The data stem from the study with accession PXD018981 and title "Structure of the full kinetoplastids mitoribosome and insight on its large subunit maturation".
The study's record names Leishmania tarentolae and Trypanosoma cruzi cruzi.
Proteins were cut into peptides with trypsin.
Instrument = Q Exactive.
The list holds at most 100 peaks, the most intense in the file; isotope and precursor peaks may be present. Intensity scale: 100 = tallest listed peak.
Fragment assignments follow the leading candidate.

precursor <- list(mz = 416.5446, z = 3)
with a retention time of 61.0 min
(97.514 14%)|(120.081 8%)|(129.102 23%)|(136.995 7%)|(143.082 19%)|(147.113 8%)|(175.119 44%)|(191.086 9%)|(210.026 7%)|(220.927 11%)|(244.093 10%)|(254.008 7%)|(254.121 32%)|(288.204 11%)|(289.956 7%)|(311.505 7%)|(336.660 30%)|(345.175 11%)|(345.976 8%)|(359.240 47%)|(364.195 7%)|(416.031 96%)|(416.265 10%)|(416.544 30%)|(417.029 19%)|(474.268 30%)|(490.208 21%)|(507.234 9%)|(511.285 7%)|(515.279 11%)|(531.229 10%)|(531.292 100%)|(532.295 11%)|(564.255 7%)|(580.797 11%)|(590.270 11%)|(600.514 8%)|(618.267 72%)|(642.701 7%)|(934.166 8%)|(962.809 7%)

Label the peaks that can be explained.
175.119 y1 +R, 288.204 y2 +I, 359.240 y3 +A, 474.268 y4 +D, 531.292 y5 +G, 515.279 y9 2+, 580.797 y10 2+ +M, 490.208 b4, 618.267 b5 +Q, 191.086 a2, 590.270 a5, 416.544 precursor 3+, 244.093 int(DQ), 532.295 y5 M+1

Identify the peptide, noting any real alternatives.
SMRDQVGDAIR - confident

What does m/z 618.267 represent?
That's b5 at m/z 618.267, in other words the first 5 residues (SMRDQ), charge 1+.

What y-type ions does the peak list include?
y1, y2, y3, y4, y5, y9 and y10.